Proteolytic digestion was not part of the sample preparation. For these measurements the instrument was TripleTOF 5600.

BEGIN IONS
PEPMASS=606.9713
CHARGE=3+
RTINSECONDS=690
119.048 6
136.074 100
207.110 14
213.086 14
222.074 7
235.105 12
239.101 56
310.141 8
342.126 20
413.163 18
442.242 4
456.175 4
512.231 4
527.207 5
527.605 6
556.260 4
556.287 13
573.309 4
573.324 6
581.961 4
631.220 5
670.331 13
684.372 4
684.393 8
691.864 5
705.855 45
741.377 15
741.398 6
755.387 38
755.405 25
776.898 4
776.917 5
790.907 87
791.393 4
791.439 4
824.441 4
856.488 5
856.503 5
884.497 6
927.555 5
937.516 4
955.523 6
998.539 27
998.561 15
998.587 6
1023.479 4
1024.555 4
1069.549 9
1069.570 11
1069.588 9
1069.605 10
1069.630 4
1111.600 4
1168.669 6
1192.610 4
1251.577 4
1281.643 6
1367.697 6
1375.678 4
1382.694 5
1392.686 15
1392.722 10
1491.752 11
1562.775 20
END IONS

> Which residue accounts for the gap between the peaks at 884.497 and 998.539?
The spacing of 114.042 matches asparagine (N), whose residue mass is 114.043.

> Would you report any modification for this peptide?
No modification to report.

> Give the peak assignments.
y2 at 239.101, y3 at 310.141, b4 at 442.242, b5 at 556.287, b8 at 884.497, b9 at 998.539, b12++ at 670.331, b13++ at 705.855, b14++ at 755.387, b15++ at 790.907, b11-H2O at 1192.610, b13-H2O at 1392.686, b14-H2O at 1491.752, a8 at 856.503, int(AY-CO) at 207.110, int(PD) at 213.086, int(AY) at 235.105, int(PDE) at 342.126, int(PDEA) at 413.163, int(NPDE) at 456.175, int(PDEAV) at 512.231, immonium Y at 136.074

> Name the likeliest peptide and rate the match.
1) GRDLNKSINPDEAVAYG (prob. 99%)

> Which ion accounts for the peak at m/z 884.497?
Peak at m/z 884.497, assigned b8: the first 8 residues (GRDLNKSI), charge 1+.

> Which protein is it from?
Heat shock 70 kDa protein 1-like (HSPA1L, P34931), residues 358 to 374; the same sequence is also encoded elsewhere (other genes: 1).

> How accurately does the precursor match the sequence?
theoretical_mz=606.9709; error=+0.7 ppm.